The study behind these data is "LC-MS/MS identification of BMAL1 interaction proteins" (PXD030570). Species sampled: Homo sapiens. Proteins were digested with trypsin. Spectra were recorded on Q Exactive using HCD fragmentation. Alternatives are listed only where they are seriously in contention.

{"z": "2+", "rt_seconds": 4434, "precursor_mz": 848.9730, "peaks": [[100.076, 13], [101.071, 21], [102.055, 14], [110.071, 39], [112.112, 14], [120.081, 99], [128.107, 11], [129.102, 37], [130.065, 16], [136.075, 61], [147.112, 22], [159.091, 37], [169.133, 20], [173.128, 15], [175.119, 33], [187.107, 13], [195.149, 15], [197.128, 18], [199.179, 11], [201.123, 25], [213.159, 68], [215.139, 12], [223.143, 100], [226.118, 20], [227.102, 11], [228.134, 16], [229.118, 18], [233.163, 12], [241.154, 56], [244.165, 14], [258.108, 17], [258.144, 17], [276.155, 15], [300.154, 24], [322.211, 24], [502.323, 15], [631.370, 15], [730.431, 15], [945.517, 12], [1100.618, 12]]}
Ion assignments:
147.11  y1
276.16  y2
502.32  y4
631.37  y5
730.43  y6
1100.62  y9
241.15  b2
129.10  y1-18
258.14  y2-18
223.14  b2-18
322.21  b3-18
112.11  a1
213.16  a2
101.07  imm. Q
102.06  imm. E
Putative peptide: (+26)-LTVQEEQIVELIEK [85%]; else other [15%]
Mods: an acetaldehyde adduct on the N-terminus
Intensity explained: 43%
Cleavages seen: 7 of 13
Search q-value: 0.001
Source protein: Kinesin-like protein KIF11 (KIF11, P52732)
Protein positions: 412-425
Neutral mass: 1695.931 Da
Order taken from the database: L1-T2, V3-E5, E6-I8